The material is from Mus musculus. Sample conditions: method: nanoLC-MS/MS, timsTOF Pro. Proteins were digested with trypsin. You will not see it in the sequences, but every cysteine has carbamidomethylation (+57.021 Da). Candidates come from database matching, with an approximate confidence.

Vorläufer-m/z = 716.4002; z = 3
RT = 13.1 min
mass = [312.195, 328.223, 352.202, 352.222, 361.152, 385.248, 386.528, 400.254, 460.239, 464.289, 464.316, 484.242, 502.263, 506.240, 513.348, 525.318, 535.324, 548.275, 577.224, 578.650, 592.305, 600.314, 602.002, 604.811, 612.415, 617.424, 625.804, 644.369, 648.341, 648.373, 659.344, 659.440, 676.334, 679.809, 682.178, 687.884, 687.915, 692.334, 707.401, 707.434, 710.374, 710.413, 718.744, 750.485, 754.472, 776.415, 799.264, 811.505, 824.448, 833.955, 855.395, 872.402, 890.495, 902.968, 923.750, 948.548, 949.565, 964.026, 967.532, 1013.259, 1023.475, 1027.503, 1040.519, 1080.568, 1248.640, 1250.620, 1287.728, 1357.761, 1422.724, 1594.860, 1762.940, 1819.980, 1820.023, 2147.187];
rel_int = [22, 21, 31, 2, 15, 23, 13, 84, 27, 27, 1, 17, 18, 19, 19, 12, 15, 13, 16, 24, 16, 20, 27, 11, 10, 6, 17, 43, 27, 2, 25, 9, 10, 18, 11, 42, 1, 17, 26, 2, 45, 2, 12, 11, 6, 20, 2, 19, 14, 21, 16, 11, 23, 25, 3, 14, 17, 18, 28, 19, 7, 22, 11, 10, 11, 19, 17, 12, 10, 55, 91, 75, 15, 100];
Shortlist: no peptide assigned
Neutral mass: 2146.179 Da